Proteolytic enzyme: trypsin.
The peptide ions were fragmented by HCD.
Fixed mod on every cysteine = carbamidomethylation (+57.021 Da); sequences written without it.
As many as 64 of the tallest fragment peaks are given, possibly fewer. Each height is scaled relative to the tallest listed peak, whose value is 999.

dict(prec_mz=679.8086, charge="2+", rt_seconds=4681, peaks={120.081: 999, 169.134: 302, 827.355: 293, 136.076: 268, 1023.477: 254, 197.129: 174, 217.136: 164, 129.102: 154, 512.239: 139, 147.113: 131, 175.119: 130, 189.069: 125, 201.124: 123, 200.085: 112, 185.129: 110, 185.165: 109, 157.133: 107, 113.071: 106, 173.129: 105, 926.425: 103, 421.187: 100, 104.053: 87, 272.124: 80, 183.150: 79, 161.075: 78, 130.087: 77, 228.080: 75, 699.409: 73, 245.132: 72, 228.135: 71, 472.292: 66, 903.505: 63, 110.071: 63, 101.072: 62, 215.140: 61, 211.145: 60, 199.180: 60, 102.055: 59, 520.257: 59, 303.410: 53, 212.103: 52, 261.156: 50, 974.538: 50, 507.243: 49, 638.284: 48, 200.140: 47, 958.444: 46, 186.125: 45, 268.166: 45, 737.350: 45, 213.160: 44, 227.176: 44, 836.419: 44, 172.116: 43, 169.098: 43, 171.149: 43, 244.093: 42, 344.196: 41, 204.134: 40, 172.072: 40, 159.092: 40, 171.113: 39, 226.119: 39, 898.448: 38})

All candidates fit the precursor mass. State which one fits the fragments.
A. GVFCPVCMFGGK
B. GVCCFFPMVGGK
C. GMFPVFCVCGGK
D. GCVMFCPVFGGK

C.

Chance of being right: 99%
Peak annotations: 104.05 (M immonium), 120.08 (F immonium), 129.10 (y1-H2O), 130.09 (y1-NH3), 147.11 (y1), 161.08 (a2), 186.13 (y2-H2O), 189.07 (b2), 204.13 (y2), 261.16 (y3), 344.20 (internal FPV), 421.19 (y4), 512.24 (y9 2+), 520.26 (y5), 827.36 (y7), 926.43 (y8), 1023.48 (y9)